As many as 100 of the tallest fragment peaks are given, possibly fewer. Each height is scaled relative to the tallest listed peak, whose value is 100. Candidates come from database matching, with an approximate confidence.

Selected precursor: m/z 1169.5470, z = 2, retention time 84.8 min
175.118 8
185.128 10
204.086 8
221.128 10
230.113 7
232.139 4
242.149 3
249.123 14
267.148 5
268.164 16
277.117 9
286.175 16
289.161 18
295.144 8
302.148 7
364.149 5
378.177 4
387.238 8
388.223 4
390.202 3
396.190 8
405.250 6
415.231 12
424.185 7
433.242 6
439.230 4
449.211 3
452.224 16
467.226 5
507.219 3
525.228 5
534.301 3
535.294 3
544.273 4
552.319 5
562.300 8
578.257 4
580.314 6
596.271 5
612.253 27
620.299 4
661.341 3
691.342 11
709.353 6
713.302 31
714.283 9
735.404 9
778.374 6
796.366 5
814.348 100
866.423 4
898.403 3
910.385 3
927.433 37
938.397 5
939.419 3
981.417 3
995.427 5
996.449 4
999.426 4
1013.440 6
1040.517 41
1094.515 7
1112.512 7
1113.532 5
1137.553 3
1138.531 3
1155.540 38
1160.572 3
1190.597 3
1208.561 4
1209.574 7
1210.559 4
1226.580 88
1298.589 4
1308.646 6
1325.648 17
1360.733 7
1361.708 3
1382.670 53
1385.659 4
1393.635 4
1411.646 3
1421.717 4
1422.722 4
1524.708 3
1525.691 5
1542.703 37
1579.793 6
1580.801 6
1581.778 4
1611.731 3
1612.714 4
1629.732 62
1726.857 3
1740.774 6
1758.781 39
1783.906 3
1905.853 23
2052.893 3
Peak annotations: 175.118 y1 | 185.128 b2 | 221.128 internal TF-CO | 232.139 y2 | 249.123 internal TF | 267.148 internal FF-CO | 268.164 b3-H2O | 277.117 internal FE | 286.175 b3 | 289.161 y3 | 295.144 internal FF | 364.149 internal FES | 378.177 internal TFF-H2O | 396.190 internal TFF | 405.250 a4 | 415.231 b4-H2O | 424.185 internal FFE | 433.242 b4 | 452.224 y4 | 467.226 internal ATFF | 552.319 a5 | 562.300 b5-H2O | 580.314 b5 | 612.253 y5 | 691.342 b6-H2O | 709.353 b6 | 713.302 y6 | 778.374 b7-H2O | 814.348 y7 | 927.433 y8 | 938.397 b8-H2O | 995.427 b9-H2O | 1013.440 b9 | 1040.517 y9 | 1112.512 b10 | 1155.540 y10 | 1208.561 y11-H2O | 1226.580 y11 | 1325.648 y12 | 1382.670 y13 | 1393.635 b13-H2O | 1411.646 b13 | 1542.703 y14 | 1611.731 y15-H2O | 1612.714 y15-NH3 | 1629.732 y15 | 1740.774 y16-H2O | 1758.781 y16 | 1905.853 y17 | 2052.893 y18
Sequences that fit:
  LATFFESC[Carbamidomethyl]GVADLITTC[Carbamidomethyl]YGGR: 99%
Mods: carbamidomethylation on C8 and carbamidomethylation on C17
Elemental formula: C102H156N26O33S2
Error: +1.1 ppm
Bond coverage: 19 of 20
Species: Nasonia vitripennis
Observed mass: 2337.079 Da
Order not fixed by the main ion series: L1-A2

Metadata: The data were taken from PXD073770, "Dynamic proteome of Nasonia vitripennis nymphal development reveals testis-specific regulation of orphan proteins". Species: Nasonia vitripennis. The enzyme used for digestion was trypsin. The peptides were measured on Q Exactive HF.